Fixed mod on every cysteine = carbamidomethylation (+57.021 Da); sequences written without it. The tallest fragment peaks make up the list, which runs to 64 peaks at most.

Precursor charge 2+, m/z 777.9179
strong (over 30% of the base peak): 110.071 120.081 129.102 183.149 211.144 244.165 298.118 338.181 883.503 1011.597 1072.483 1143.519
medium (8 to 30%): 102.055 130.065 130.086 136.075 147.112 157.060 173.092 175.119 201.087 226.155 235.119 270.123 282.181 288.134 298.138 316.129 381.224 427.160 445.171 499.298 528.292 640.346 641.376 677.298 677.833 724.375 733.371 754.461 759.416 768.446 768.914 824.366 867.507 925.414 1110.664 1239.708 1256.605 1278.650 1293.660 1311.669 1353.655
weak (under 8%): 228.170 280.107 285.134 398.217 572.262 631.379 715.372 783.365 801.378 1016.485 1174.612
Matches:
1. EWEVKEILFHPK | near certain
Precursor error: -1.9 ppm
Intensity explained: 57%
Cleavages seen: 10 of 11
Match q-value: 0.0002
Neutral mass: 1553.821 Da
Stretches of unproven order: E1-W2
Assigned peaks:
  102.06 a1
  110.07 immonium H
  120.08 immonium F
  129.10 y1-H2O
  130.09 y1-NH3
  147.11 y1
  226.16 y2-H2O
  228.17 int. VK
  235.12 int. HP
  244.17 y2
  285.13 int. FH
  288.13 a2
  298.12 b2-H2O
  316.13 b2
  381.22 y3
  398.22 int. LFH
  427.16 b3-H2O
  445.17 b3
  528.29 y4
  641.38 y5
  754.46 y6
  768.91 parent-H2O++
  783.37 b6-H2O
  801.38 b6
  883.50 y7
  1011.60 y8
  1110.66 y9
  1174.61 b9
  1239.71 y10
  1293.66 b10-H2O
  1311.67 b10
Likely interfering peptide: AEPLAFTFSHDYR/2 at m/z 777.37, with y1 175.12, b2 201.09, b3 298.14, y2 338.18, y5 677.30, y6 824.37, y7 925.41, y8 1072.48, y9 1143.52, y10 1256.61, y11 1353.66

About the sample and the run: The sample was digested using trypsin. Mass spectrometer: Q Exactive HF-X.